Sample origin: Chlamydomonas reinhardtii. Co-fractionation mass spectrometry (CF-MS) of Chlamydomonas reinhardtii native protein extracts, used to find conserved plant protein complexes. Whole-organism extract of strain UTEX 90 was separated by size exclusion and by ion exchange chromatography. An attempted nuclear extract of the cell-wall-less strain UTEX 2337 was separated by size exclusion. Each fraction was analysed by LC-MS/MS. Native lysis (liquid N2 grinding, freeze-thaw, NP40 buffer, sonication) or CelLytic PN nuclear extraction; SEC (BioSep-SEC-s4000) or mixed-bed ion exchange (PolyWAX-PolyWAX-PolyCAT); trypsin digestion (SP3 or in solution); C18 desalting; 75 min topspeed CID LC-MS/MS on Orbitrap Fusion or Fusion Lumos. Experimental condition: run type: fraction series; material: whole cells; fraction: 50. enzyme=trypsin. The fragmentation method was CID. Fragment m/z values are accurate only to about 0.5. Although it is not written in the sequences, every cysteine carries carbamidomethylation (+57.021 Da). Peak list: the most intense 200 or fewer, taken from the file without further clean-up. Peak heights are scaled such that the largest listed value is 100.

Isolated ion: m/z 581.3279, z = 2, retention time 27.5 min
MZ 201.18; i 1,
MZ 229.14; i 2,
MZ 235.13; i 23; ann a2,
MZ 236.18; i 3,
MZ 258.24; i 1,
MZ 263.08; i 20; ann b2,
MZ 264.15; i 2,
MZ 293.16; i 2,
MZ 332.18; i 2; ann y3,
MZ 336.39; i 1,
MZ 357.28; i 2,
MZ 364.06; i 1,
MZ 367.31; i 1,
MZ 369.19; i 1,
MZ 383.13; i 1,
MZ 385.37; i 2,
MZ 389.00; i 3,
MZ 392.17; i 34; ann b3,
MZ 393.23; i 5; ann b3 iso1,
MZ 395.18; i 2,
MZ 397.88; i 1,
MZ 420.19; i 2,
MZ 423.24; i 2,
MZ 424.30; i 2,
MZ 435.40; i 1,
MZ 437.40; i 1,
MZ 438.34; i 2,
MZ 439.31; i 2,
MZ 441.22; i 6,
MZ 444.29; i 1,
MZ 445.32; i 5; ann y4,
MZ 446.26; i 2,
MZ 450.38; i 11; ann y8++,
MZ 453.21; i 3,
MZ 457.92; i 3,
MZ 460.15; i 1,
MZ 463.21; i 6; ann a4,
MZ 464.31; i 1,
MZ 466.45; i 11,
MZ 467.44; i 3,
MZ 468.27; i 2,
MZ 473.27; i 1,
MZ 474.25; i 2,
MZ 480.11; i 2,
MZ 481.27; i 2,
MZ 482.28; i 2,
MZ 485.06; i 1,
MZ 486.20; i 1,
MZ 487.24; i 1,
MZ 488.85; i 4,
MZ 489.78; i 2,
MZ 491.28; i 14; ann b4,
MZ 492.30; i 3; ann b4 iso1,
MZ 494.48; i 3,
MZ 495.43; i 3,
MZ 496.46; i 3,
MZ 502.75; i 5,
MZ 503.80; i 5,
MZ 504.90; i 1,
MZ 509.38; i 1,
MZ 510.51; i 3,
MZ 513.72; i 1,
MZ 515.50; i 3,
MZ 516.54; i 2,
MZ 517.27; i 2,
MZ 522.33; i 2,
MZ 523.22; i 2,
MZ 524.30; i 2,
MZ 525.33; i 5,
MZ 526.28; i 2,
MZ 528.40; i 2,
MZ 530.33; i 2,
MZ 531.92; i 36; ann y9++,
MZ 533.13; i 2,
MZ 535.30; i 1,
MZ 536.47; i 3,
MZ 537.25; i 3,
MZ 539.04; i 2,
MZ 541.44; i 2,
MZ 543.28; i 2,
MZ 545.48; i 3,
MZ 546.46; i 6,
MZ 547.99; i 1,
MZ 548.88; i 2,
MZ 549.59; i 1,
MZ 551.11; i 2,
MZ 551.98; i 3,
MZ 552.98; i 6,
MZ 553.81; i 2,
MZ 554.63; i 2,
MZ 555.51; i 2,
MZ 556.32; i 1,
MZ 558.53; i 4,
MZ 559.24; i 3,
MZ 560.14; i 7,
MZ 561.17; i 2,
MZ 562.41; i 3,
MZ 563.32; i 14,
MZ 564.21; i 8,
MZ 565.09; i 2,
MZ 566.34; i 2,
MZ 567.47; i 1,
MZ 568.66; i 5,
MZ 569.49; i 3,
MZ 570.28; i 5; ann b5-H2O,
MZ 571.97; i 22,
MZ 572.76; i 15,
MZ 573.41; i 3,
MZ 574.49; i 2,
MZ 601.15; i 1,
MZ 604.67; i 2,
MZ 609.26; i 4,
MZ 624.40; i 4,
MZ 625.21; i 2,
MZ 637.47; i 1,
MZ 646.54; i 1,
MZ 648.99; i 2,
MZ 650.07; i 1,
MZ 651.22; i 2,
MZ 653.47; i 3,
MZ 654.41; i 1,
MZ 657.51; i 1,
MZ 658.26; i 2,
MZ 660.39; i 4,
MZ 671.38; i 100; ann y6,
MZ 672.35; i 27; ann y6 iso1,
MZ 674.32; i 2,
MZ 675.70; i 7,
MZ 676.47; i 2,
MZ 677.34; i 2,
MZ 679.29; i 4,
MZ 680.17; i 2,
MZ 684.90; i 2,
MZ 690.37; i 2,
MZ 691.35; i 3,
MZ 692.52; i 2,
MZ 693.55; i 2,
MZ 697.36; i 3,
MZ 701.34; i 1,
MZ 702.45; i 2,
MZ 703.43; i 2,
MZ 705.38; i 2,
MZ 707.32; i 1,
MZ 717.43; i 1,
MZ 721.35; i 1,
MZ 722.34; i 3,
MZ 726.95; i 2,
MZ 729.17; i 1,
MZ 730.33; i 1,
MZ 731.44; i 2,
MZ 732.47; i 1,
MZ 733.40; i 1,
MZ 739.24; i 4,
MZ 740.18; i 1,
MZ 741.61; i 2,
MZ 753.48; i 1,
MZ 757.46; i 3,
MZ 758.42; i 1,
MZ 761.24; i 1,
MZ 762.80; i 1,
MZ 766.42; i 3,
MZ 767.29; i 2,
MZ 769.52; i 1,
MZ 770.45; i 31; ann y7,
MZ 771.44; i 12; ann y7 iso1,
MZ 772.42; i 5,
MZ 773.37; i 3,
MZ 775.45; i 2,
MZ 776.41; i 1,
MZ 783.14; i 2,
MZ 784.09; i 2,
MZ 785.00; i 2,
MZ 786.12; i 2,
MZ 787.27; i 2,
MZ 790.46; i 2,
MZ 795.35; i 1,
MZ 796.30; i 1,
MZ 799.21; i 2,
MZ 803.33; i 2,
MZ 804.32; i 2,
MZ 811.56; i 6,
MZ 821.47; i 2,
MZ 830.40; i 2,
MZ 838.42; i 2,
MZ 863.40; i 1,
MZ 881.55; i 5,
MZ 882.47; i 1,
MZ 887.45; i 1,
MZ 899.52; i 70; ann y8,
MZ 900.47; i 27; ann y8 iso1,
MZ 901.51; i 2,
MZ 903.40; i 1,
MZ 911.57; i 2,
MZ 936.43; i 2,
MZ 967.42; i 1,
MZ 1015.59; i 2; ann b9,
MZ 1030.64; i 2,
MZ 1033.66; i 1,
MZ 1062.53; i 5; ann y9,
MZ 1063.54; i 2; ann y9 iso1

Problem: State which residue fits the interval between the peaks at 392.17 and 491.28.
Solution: Peak-to-peak difference 99.11; matches valine (V), residue mass 99.07.

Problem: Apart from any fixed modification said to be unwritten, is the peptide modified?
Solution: No modification to report.

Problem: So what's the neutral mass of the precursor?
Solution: Result 1160.641 Da; calc: (m/z − 1.00728) × 2.

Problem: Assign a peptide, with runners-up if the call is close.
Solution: VYEVPELGKK (99%)

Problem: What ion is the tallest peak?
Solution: m/z 671.38 = y6; the last 6 residues (PELGKK), charge 1+.

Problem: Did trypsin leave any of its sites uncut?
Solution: Yes; the enzyme missed 1, after K9.